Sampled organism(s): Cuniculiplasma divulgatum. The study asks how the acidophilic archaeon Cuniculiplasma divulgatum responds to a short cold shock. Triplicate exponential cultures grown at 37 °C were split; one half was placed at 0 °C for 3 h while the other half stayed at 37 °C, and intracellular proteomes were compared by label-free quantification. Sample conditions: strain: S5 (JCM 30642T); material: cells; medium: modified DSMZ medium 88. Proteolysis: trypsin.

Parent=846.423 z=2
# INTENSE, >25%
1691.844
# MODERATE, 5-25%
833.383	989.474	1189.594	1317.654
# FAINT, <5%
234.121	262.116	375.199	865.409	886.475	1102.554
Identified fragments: 833.383 y6+, 989.474 y8+, 1102.554 y9+, 1189.594 y10+, 1317.654 y11+, 262.116 b2+, 375.199 b3+, 234.121 a2+, 1691.844 precursor+
Sequences that fit:
#1 NFLQSLGVWDDIER	90%
Modified residues: none; Calculated monoisotopic mass: 1690.8315 Da; Explained intensity: 98%; Bond coverage: 6 of 13; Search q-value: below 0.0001; Precursor neutral mass: 1690.831 Da; Order taken from the database: N1-F2, G7-V8, W9-R14